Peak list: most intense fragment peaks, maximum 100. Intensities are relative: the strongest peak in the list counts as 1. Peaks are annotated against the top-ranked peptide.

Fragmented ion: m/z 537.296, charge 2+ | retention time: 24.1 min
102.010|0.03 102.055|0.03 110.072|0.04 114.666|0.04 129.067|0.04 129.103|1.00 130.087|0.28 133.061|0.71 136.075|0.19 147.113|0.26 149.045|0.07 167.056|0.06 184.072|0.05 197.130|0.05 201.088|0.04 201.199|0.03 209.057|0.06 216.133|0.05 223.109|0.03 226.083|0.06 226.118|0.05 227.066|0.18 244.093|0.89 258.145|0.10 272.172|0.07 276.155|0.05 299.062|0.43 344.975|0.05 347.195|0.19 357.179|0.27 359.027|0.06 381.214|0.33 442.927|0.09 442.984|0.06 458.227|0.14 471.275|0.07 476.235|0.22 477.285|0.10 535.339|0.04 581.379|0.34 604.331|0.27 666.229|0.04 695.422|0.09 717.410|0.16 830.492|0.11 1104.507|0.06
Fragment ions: 147.113 is y(1), 276.155 is y(2), 347.195 is y(3), 476.235 is y(4), 604.331 is y(5), 717.410 is y(6), 830.492 is y(7), 244.093 is b(2), 357.179 is b(3), 129.103 is y(1)-H2O, 130.087 is y(1)-NH3, 258.145 is y(2)-H2O, 458.227 is y(4)-H2O, 471.275 is y(8)-NH3++, 226.083 is b(2)-H2O, 227.066 is b(2)-NH3, 201.088 is internal-EA, 102.055 is Imm-E
Candidates, best first:
1. DQLIKEAEK [almost certain]
Mods: none
Elemental formula: C46H80N12O17
Calculated monoisotopic mass: 1072.5764 Da
Backbone bonds with an ion: 7 of 8
Neutral mass: 1072.577 Da
Residues the ladder does not order: D1-Q2

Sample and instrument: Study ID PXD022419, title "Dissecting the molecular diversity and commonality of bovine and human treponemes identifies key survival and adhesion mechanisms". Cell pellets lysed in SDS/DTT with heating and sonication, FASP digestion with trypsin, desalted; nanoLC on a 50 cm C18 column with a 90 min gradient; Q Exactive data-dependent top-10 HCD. Sample details: material: cell pellet. Proteolytic enzyme: trypsin. Measurements were performed with Q Exactive as the instrument.